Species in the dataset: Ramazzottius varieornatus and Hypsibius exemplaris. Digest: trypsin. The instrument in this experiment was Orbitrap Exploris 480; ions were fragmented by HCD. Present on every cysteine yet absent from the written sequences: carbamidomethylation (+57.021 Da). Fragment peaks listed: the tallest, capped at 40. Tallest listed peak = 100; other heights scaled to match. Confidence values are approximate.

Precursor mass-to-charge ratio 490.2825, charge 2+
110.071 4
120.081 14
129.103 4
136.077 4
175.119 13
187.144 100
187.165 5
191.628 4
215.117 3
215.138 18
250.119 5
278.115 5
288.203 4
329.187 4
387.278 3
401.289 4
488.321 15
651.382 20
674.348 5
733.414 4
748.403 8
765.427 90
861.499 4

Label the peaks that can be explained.
175.119 y1 +R; 288.203 y2 +I; 401.289 y3 +I; 488.321 y4 +S; 651.382 y5 +Y; 765.427 y6 +N; 215.138 b2 +TL; 329.187 b3 +N; 748.403 y6-NH3; 674.348 b6-H2O; 187.144 a2; 250.119 int(NY-CO); 278.115 int(NY); 136.077 immonium Y

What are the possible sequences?
1. TLNYSIIR - probable